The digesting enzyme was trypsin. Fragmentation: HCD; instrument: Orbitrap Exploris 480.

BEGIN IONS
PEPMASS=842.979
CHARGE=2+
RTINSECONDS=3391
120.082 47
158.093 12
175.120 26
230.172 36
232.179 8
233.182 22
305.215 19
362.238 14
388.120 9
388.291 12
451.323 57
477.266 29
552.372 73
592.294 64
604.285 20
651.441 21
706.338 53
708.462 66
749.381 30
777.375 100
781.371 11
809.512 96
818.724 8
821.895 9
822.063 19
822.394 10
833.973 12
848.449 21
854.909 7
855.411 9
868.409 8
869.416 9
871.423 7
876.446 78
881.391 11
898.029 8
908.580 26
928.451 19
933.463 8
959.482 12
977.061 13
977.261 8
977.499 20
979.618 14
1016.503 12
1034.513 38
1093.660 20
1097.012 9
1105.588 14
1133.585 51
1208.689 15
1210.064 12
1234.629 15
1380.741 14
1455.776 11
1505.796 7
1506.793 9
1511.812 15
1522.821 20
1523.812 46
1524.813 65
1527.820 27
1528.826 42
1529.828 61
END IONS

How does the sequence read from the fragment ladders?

The precursor ion (m/z 842.979, charge 2+) has a neutral mass of 1683.943 Da.

y ladder as read from the C-terminus, with water plus a proton (19.018) as the base:
y1 451.323: +432.305 = K(+304.21)
y2 552.372: +101.049 = T
y3 651.441: +99.069 = V
y4 708.462: +57.021 = G
y5 809.512: +101.050 = T
y6 908.580: +99.068 = V
y7 979.618: +71.038 = A
y8 1093.660: +114.042 = N
y9 1208.689: +115.029 = D
Taking the last y ion from MH+ leaves 476.26 = a gap, perhaps D + G, after taking off the terminal +304.21

The b-ion series, read from the N-terminus, with a start of 1.007 (one proton):
b1 362.238: +361.231 = G with the terminal +304.21
b2 477.266: +115.028 = D
b3 592.294: +115.028 = D
b4 706.338: +114.044 = N
b5 777.375: +71.037 = A
b6 876.446: +99.071 = V
b7 977.499: +101.053 = T
b8 1034.513: +57.014 = G
b9 1133.585: +99.072 = V
b10 1234.629: +101.044 = T
The gap from the last b ion to the whole peptide (MH+, less water) is 432.31, which corresponds to K(+304.21)

For the matched peptide, (+304.21)-GDDNAVTGVTK(+304.21), the calculated mass is 1683.929 Da.

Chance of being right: 99%
Explained peaks:
- whole tag, 305.215
- b1+, 362.238
- y1+, 451.323
- b2+, 477.266
- y2+, 552.372
- b3+, 592.294
- y3+, 651.441
- b4+, 706.338
- y4+, 708.462
- a5+, 749.381
- b5+, 777.375
- y5+, 809.512
- prec-H2O++, 833.973
- a6+, 848.449
- b6+, 876.446
- y6+, 908.580
- b7-H2O+, 959.482
- b7+, 977.499
- y7+, 979.618
- b8-H2O+, 1016.503
- b8+, 1034.513
- y8+, 1093.660
- a9+, 1105.588
- b9+, 1133.585
- y9+, 1208.689
- b10+, 1234.629